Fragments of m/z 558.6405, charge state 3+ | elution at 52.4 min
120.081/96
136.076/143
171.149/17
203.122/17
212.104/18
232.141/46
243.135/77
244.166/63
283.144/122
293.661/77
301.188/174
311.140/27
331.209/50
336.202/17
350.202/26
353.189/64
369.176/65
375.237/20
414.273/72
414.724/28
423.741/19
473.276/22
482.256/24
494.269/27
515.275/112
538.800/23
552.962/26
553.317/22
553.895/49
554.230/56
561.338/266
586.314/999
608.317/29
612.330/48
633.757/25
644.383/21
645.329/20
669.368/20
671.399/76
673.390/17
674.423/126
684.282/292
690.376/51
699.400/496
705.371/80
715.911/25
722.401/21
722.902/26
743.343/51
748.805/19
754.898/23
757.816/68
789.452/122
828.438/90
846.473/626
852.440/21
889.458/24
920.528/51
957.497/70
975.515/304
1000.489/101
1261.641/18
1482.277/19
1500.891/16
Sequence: RVMAGALEGDLFIGPK
Confidence: low, 50%
Other candidates: RVMAGALEGDIFIGPK, low, 50%
Neutral mass: 1672.900 Da
Ions assigned for the leading candidate: Imm-F = 120.081, internal LE = 243.135, y2 = 244.166, b6^2 = 293.661, y3 = 301.188, b7^2 = 350.202, y4 = 414.273, b8^2 = 414.724, y8^2 = 423.741, b5 = 515.275, parent-NH3^3 = 552.962, y5 = 561.338, b6 = 586.314, a7 = 671.399, y6 = 674.423, b7 = 699.400, y7 = 789.452, b8 = 828.438, y8 = 846.473, y9-H2O = 957.497, y9 = 975.515, b10 = 1000.489

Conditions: This one is from Homo sapiens. The spectra were recorded with HCD fragmentation.